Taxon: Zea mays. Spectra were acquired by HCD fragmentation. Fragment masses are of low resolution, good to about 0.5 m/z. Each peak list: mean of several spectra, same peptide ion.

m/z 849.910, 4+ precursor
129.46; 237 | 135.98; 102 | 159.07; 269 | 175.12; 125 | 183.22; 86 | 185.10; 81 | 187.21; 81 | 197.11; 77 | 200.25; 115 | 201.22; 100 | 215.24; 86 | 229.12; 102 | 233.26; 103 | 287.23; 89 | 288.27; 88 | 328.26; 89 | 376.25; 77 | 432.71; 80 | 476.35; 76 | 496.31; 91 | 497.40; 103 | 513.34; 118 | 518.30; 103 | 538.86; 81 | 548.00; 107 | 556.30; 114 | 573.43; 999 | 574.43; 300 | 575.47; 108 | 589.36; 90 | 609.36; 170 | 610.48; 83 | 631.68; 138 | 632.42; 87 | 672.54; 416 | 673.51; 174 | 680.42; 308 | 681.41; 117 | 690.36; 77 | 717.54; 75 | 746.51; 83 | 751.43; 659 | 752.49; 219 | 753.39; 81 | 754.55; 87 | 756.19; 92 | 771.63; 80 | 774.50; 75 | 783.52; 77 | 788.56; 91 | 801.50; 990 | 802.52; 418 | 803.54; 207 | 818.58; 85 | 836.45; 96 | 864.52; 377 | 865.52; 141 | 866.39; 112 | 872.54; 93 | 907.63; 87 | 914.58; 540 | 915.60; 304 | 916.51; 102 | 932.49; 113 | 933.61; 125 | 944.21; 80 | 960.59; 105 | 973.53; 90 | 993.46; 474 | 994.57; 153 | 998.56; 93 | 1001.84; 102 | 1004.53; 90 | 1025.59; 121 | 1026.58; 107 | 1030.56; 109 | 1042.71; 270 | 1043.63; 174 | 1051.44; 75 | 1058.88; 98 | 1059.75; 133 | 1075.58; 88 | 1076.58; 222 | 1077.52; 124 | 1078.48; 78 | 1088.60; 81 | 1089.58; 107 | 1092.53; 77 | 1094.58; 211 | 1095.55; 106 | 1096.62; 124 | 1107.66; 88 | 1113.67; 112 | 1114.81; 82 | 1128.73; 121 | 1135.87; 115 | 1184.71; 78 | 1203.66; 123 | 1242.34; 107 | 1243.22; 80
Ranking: {"HNDELAALETWDN(+0.98)GKPYEQAAQIEVPMVAR": "good"}
Mods: deamidation on N13
Formula: C148H226N40O50S
Share of listed intensity explained: 61%
Bonds covered: 19 of 29
Assigned peaks:
y1	175.12
y4	476.35
y5	573.43
y5^2+	287.23
y6	672.54
y7	801.50
y8	914.58
y9	1042.71
y10	1113.67
y11	1184.71
y17^2+	944.21
y18^2+	1001.84
b4	496.31
b5	609.36
b6	680.42
b7	751.43
b7^2+	376.25
b8	864.52
b8^2+	432.71
b9	993.46
b9^2+	497.40
b10	1094.58
b10^2+	548.00
b22^2+	1242.34
b28^3+	1051.44
y3-NH3	328.26
y7-H2O	783.52
y9-NH3	1025.59
b10-H2O	1076.58
W immonium	159.07
y5 isotope	574.43
b5 isotope	610.48
y6 isotope	673.51
b6 isotope	681.41
b7 isotope	752.49
y7 isotope	802.52
b8 isotope	865.52
b9 isotope	994.57
y9 isotope	1043.63
b10-H2O isotope	1077.52
b10 isotope	1095.55
y10 isotope	1114.81